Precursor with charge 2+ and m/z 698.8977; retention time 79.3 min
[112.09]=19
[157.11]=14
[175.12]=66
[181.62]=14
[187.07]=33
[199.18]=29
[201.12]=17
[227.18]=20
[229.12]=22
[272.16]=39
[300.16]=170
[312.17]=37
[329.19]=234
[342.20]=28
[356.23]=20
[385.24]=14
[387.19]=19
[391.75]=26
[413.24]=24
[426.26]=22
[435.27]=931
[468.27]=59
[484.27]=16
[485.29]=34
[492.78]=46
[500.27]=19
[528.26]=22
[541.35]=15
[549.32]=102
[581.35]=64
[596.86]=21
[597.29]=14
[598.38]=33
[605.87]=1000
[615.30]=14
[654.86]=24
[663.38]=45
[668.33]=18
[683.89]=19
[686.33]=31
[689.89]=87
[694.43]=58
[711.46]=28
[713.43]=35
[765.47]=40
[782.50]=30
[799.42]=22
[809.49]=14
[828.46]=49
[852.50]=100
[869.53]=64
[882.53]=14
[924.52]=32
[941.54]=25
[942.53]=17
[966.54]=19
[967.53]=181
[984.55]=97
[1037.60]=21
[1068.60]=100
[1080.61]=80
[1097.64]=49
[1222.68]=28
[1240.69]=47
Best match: ADILDSALLRPGR (0.99)
Modifications: none; Theoretical neutral mass: 1395.7834 Da; Mass error: -1.8 ppm; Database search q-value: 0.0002; Order taken from the database: P11-G12
Labelled peaks: 175.12 y1 | 329.19 y3 | 485.29 y4 | 598.38 y5 | 711.46 y6 | 356.23 y6^2+ | 782.50 y7 | 391.75 y7^2+ | 869.53 y8 | 435.27 y8^2+ | 984.55 y9 | 492.78 y9^2+ | 1097.64 y10 | 549.32 y10^2+ | 605.87 y11^2+ | 663.38 y12^2+ | 187.07 b2 | 300.16 b3 | 413.24 b4 | 528.26 b5 | 615.30 b6 | 686.33 b7 | 799.42 b8 | 1068.60 b10 | 1222.68 b12 | 157.11 y1-18 | 312.17 y3-17 | 468.27 y4-17 | 581.35 y5-17 | 694.43 y6-17 | 765.47 y7-17 | 852.50 y8-17 | 426.26 y8-18^2+ | 966.54 y9-18 | 967.53 y9-17 | 484.27 y9-17^2+ | 1080.61 y10-17 | 596.86 y11-18^2+ | 654.86 y12-17^2+ | 597.29 b6-18 | 668.33 b7-18 | 272.16 a3 | 385.24 a4 | 500.27 a5 | 689.89 prec-18^2+ | 199.18 internal IL-28 | 201.12 internal DI-28 | 227.18 internal IL | 229.12 internal DI | 342.20 internal DIL | 387.19 internal LDSA | 112.09 imm R-17

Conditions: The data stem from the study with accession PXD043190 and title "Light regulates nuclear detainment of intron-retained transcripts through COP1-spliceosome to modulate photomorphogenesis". The sample was taken from Arabidopsis thaliana. Peptides were produced with trypsin as the protease. Precursors were fragmented using HCD; instrument: Orbitrap Fusion.